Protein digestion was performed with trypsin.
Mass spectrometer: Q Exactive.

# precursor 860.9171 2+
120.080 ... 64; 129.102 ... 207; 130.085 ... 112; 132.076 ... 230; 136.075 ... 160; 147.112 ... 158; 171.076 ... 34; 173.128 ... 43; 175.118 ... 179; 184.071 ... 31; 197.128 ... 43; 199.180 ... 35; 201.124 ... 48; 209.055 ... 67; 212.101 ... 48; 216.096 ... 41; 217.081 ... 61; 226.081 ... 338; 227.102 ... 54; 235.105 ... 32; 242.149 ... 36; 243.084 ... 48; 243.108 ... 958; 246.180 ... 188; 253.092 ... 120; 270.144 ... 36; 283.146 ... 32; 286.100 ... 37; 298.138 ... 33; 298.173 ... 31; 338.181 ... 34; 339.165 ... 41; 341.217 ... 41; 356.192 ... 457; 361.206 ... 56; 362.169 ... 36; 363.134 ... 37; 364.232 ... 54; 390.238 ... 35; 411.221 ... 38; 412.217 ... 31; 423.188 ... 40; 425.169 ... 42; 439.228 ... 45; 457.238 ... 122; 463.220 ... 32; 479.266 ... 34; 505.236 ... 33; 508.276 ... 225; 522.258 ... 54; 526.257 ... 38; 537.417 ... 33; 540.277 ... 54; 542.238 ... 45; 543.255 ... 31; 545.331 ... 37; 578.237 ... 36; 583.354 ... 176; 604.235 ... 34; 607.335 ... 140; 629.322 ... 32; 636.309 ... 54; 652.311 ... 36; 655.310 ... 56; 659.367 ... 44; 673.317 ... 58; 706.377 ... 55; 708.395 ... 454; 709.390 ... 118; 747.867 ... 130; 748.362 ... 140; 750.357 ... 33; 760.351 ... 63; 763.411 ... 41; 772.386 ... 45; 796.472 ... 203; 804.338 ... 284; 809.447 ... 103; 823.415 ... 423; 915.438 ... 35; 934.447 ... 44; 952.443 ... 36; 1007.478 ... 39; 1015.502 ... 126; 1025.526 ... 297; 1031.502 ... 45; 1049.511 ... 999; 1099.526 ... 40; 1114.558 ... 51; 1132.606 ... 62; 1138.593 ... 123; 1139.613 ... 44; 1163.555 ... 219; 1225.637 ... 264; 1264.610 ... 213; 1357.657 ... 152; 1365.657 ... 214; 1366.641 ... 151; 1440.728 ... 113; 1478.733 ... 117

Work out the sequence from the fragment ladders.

The neutral mass calculated from the precursor m/z 860.9171 and charge 2+ is 1719.820 Da.

y ladder as read from the C-terminus, with water plus a proton (19.018) as the base:
y1 147.112: +128.094 = K
y2 246.180: +99.068 = V
y3 361.206: +115.026 = D
y4 508.276: +147.070 = F
y5 607.335: +99.059 = V
y6 708.395: +101.060 = T
y7 823.415: +115.020 = tentatively D
y9 1049.511: +226.096 = a gap, perhaps E + P
y10 1163.555: +114.044 = N
y11 1264.610: +101.055 = T
y12 1365.657: +101.047 = T
y13 1478.733: +113.076 = L/I
From the last y ion up to MH+: 242.09 = a gap, perhaps N + Q

From the N-terminus, the b series, with one proton (1.007) as its origin:
b2 243.108: +242.101 = a gap, perhaps N + Q
b3 356.192: +113.084 = L/I
b4 457.238: +101.046 = T

Sequence with mass gaps: <gap 242.101>LTTN<gap 226.096><gap 115.020>TVFDVK. Each L may be isoleucine.

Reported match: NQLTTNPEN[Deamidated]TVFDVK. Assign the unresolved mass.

- NQ: calculated 242.102, observed 242.101
- PE: calculated 226.095, observed 226.096
- N[Deamidated]: calculated 115.027, observed 115.020
Calculated mass 1719.832 Da; observed 1719.820 Da.

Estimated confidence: 99%
Interpreted peaks: imm(F) (120.080) | y_1-H2O (129.102) | y_1-NH3 (130.085) | y_1 (147.112) | TV-CO internal (173.128) | TV internal (201.124) | NP internal (212.101) | TN internal (216.096) | N[Deamidated]T internal (217.081) | b_2-NH3 (226.081) | PE internal (227.102) | QL internal (242.149) | b_2 (243.108) | y_2 (246.180) | b_3-H2O (338.181) | b_3-NH3 (339.165) | b_3 (356.192) | y_3 (361.206) | VFD internal (362.169) | y_7^2 (412.217) | b_4-H2O (439.228) | b_4 (457.238) | N[Deamidated]TVF internal (463.220) | y_4 (508.276) | b_5-H2O (540.277) | y_5 (607.335) | b_6-NH3 (655.310) | y_6 (708.395) | y_7 (823.415) | y_8-H2O (934.447) | y_9-H2O (1031.502) | y_9 (1049.511) | y_10 (1163.555) | y_11 (1264.610) | y_12 (1365.657) | y_13 (1478.733)